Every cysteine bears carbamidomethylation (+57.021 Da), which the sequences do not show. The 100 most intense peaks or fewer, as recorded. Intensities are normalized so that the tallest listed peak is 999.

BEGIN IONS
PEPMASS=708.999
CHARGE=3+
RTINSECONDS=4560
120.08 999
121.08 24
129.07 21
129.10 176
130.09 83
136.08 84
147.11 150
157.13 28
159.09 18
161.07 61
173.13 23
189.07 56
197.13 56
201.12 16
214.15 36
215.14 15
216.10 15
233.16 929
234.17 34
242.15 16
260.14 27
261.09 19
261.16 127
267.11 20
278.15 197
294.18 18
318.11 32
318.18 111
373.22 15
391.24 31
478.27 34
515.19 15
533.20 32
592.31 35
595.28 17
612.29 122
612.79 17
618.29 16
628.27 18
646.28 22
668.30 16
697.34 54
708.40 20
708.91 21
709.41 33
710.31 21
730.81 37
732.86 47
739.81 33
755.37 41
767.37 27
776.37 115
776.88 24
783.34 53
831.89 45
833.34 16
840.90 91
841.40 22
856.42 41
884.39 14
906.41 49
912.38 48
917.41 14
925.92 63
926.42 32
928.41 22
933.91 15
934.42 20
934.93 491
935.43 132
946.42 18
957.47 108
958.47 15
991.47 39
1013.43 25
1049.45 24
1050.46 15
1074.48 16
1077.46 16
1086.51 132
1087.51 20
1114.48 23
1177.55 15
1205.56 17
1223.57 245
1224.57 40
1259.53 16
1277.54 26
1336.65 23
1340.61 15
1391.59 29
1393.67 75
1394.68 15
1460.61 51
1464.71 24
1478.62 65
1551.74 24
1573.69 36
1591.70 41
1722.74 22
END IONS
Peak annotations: 120.08 Imm-F, 129.10 y1-H2O, 147.11 y1, 136.08 Imm-Y, 130.09 y1-NH3, 214.15 a2, 391.24 internal VYK, 767.37 b7-H2O, 121.08 Imm-F M+1, 1049.45 y8, 934.42 y7, 294.18 y2, 242.15 b2, 668.30 b6-H2O, 933.91 y15-NH3++, 1050.46 y8 M+1, 1177.55 y9, 1340.61 y10, 917.41 y7-NH3
Possible sequences: {"QIQSDNVYKDEYNSFFK": "90%"}
Formula: C96H137N23O32
Bond coverage: 7 of 16
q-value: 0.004
Species: Mus musculus
Cleavage: one end was not made by the enzyme
Residues the ladder does not order: Q1-I2, Q3-V7, E11-F15

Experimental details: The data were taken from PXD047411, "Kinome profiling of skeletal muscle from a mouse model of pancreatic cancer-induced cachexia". Taxon: Mus musculus. The sample: strain: C57BL/6J; material: quadriceps muscle; extract: multiplexed kinase inhibitor bead enrichment. The digest was prepared with trypsin. MS instrument: Q Exactive HF | fragmentation: HCD.